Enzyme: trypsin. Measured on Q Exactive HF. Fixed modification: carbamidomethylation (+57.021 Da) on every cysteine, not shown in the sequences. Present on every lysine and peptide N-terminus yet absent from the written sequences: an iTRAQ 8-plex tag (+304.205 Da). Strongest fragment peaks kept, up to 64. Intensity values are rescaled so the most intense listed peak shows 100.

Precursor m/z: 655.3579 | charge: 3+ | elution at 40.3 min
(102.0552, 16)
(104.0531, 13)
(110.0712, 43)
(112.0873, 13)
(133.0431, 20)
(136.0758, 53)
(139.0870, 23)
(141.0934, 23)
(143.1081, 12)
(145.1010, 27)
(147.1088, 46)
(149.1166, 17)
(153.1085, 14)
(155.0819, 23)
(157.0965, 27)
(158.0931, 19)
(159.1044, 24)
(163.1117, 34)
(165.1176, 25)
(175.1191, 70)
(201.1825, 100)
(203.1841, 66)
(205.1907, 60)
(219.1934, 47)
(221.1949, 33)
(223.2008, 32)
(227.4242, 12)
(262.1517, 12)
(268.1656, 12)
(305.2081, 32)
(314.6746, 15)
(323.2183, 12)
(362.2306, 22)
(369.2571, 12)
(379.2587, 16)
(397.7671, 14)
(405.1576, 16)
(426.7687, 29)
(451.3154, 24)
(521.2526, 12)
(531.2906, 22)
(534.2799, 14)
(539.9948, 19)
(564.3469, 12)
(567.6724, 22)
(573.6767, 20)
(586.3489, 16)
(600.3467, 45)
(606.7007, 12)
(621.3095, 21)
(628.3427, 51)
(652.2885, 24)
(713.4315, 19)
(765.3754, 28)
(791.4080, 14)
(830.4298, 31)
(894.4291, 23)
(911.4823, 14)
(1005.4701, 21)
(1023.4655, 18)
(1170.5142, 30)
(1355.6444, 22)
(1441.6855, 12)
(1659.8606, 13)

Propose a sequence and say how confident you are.
GKFEELMVCSR
Certainty: almost certain, 99%

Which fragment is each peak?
{"175.1191": "y1", "262.1517": "y2", "521.2526": "y4", "652.2885": "y5", "765.3754": "y6", "894.4291": "y7", "1023.4655": "y8", "1170.5142": "y9", "362.2306": "b1", "397.7671": "b2^2", "600.3467": "b5^2", "158.0931": "y1-NH3", "405.1576": "y3-NH3", "102.0552": "imm E", "104.0531": "imm M", "112.0873": "imm R-NH3", "133.0431": "imm C(cam)"}

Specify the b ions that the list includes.
b1, b2 and b5.